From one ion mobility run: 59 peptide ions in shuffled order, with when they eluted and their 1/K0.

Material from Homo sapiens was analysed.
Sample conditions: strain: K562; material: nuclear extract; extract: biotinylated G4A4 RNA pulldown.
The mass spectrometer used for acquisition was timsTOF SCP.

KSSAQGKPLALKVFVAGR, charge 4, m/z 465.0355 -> 1/K0 0.799, RT 18.9 min
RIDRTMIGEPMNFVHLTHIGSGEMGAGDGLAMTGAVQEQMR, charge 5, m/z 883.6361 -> 1/K0 1.124, RT 33.7 min
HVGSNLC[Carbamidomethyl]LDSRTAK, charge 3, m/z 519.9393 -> 1/K0 0.846, RT 12.2 min
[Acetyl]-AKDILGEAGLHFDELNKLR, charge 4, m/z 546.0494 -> 1/K0 0.816, RT 35.8 min
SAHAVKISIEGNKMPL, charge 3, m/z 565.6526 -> 1/K0 0.858, RT 21.8 min
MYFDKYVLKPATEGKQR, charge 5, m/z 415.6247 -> 1/K0 0.756, RT 20.9 min
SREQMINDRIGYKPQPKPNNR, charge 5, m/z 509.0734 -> 1/K0 0.826, RT 12.8 min
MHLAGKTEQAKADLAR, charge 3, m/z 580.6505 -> 1/K0 0.885, RT 11.5 min
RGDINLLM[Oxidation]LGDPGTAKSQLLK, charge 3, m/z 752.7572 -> 1/K0 1.004, RT 29.2 min
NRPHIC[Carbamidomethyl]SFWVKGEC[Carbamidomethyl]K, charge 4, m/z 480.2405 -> 1/K0 0.798, RT 17.4 min
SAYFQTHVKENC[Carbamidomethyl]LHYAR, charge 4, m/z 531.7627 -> 1/K0 0.846, RT 16.3 min
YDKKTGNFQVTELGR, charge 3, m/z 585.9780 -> 1/K0 0.816, RT 17.6 min
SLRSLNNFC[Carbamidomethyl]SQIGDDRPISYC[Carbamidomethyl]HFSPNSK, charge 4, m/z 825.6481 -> 1/K0 1.002, RT 25.7 min
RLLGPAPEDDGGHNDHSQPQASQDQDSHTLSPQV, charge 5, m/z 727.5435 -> 1/K0 0.975, RT 17.7 min
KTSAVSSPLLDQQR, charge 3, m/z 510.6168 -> 1/K0 0.712, RT 16.6 min
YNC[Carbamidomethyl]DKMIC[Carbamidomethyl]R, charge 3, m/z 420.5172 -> 1/K0 0.705, RT 12.6 min
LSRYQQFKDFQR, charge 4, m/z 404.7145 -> 1/K0 0.723, RT 17.0 min
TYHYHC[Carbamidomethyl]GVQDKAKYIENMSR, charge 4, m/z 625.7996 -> 1/K0 0.903, RT 16.6 min
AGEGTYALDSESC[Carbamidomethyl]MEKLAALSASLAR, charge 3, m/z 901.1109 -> 1/K0 1.061, RT 41.6 min
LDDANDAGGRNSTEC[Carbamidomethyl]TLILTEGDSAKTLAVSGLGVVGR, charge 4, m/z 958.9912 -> 1/K0 1.146, RT 35.2 min
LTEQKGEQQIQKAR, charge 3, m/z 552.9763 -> 1/K0 0.807, RT 8.9 min
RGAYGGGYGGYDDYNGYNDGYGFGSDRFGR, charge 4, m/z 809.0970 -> 1/K0 1.014, RT 26.5 min
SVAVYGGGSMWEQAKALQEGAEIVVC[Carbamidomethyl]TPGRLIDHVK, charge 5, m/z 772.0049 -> 1/K0 0.961, RT 42.1 min
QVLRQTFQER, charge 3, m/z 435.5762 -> 1/K0 0.745, RT 13.9 min
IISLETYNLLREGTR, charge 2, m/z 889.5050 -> 1/K0 1.159, RT 31.5 min
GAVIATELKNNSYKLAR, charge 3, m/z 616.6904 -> 1/K0 0.920, RT 20.5 min
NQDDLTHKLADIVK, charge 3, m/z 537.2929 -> 1/K0 0.798, RT 25.9 min
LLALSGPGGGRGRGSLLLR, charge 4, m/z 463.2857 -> 1/K0 0.816, RT 23.9 min
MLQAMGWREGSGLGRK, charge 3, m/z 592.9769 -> 1/K0 0.875, RT 20.4 min
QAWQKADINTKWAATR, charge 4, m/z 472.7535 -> 1/K0 0.793, RT 19.6 min
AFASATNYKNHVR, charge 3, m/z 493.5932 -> 1/K0 0.793, RT 11.6 min
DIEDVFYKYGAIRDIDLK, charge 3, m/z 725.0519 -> 1/K0 0.955, RT 37.0 min
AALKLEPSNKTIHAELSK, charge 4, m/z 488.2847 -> 1/K0 0.837, RT 16.9 min
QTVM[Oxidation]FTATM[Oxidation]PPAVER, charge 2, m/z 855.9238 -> 1/K0 1.050, RT 21.7 min
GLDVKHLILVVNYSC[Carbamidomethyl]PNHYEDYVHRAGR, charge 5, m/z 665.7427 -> 1/K0 0.936, RT 30.6 min
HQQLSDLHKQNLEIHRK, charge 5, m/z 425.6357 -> 1/K0 0.737, RT 11.1 min
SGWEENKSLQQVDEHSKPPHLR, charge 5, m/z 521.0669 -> 1/K0 0.813, RT 17.3 min
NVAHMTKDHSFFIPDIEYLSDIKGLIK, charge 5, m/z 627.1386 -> 1/K0 0.922, RT 39.1 min
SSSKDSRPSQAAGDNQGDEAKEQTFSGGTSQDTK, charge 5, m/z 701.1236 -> 1/K0 0.937, RT 10.5 min
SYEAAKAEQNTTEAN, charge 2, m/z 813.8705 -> 1/K0 0.990, RT 10.4 min
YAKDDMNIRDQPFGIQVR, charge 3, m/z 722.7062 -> 1/K0 0.962, RT 24.2 min
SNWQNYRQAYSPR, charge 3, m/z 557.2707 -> 1/K0 0.823, RT 18.8 min
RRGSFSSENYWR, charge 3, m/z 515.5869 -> 1/K0 0.797, RT 16.4 min
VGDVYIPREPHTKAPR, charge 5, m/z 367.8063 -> 1/K0 0.711, RT 14.0 min
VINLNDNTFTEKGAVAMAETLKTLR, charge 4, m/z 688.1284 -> 1/K0 0.962, RT 39.0 min
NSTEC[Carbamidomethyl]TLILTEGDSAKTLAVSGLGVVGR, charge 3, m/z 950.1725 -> 1/K0 1.175, RT 36.5 min
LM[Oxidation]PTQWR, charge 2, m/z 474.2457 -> 1/K0 0.807, RT 17.7 min
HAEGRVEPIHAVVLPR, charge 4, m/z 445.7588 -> 1/K0 0.846, RT 16.6 min
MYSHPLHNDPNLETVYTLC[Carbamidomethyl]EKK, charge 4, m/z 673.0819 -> 1/K0 0.949, RT 22.1 min
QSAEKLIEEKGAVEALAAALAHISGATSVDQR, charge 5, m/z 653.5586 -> 1/K0 0.923, RT 42.1 min
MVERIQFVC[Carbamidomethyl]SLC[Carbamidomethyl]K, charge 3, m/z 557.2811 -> 1/K0 0.813, RT 25.9 min
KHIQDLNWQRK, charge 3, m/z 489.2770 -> 1/K0 0.777, RT 12.1 min
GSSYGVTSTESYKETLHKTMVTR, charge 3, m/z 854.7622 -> 1/K0 1.034, RT 19.1 min
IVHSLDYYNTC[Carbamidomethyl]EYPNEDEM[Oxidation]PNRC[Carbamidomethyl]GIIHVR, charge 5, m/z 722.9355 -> 1/K0 0.929, RT 22.8 min
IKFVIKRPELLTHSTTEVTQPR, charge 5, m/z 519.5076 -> 1/K0 0.871, RT 21.5 min
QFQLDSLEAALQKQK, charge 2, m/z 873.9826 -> 1/K0 1.159, RT 32.5 min
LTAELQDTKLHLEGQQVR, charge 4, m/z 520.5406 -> 1/K0 0.844, RT 20.7 min
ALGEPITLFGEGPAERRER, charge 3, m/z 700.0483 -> 1/K0 0.936, RT 26.7 min
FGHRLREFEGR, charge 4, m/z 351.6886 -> 1/K0 0.689, RT 12.9 min